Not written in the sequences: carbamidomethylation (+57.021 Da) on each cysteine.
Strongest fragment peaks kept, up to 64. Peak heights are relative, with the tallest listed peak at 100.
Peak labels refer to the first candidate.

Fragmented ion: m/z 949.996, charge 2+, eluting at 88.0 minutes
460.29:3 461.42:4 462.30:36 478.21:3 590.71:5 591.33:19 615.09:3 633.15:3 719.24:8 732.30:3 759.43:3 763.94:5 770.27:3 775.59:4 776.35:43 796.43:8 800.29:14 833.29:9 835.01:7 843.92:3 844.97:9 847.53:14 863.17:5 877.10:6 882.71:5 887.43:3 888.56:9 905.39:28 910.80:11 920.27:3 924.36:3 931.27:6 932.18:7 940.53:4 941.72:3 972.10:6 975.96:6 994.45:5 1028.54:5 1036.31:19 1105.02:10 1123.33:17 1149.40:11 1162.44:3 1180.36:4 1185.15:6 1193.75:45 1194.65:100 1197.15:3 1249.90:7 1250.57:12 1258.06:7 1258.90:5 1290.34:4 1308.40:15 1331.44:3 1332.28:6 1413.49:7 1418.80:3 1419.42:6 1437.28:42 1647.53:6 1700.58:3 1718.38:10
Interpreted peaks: 462.30 (y(4)); 591.33 (y(5)); 719.24 (y(6)); 732.30 (b(6)-H2O); 776.35 (y(7)); 800.29 (y(13)++); 843.92 (y(14)++); 863.17 (b(7)); 905.39 (y(8)); 994.45 (b(8)); 1036.31 (y(9)); 1123.33 (b(9)); 1149.40 (y(10)); 1162.44 (b(10)-H2O); 1180.36 (b(10)); 1250.57 (y(11)); 1290.34 (b(11)-H2O); 1308.40 (b(11)); 1413.49 (y(12)); 1419.42 (b(12)-H2O); 1437.28 (b(12)); 1647.53 (b(14)); 1700.58 (b(15)-H2O); 1718.38 (b(15))
Candidate: LVSWYTLMEGQEPIAR[Label:13C(6)], probability 99%
Elemental formula: C80[13C]6H133N21O25S
Calculated mass: 1897.9703 Da
Bonds covered: 13 of 15
Protein match: Ubiquitin carboxyl-terminal hydrolase 15 (Usp15, Q8R5H1)
Location: 100-115
Taxon: Mus musculus

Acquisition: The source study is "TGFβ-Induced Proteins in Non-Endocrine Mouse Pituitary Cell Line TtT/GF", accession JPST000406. Material from Mus musculus was analysed. Digest: trypsin. Mass spectrometer used: LTQ Orbitrap. Low-resolution MS/MS; allow 0.5 m/z on fragment masses.